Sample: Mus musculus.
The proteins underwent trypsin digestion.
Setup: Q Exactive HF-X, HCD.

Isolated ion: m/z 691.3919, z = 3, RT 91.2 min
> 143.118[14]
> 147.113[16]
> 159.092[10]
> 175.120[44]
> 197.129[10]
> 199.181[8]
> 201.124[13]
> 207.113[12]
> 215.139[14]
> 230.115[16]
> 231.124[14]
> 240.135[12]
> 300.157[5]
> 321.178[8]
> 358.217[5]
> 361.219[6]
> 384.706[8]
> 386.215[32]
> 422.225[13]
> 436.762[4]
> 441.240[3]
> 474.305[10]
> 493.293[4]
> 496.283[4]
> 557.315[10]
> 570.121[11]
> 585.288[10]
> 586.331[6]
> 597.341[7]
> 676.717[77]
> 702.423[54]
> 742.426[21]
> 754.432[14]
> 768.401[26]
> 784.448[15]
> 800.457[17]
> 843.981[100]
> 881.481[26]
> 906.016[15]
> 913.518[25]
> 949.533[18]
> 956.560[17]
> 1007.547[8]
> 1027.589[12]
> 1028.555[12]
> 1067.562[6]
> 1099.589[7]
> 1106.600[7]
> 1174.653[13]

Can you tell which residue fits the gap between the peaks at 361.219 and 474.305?
They sit 113.086 apart, and that matches leucine or isoleucine (L/I) (residue mass 113.084).

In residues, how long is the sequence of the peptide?
Residues: 18.

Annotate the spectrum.
175.120: y1+
197.129: internal TI-H2O
215.139: internal TI
230.115: b2+
358.217: a3+
361.219: y3+
384.706: b7++
386.215: b3+
436.762: y7++
441.240: b8++
474.305: y4+
586.331: y5-NH3+
702.423: y12++
742.426: y6-NH3+
768.401: b7+
843.981: y15++
881.481: b8+
906.016: b16++
913.518: y16-NH3++
949.533: b17++
956.560: y8-NH3+
1027.589: y9-NH3+
1028.555: b9+
1099.589: b10+
1174.653: y10-NH3+

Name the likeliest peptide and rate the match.
TQRPADVIFATIRELVSR
Confidence in the match: confident

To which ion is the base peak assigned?
The identity of the m/z 843.981 peak is y15++: the last 15 residues (PADVIFATIRELVSR), charge 2+.

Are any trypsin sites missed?
The count is 1, after R13.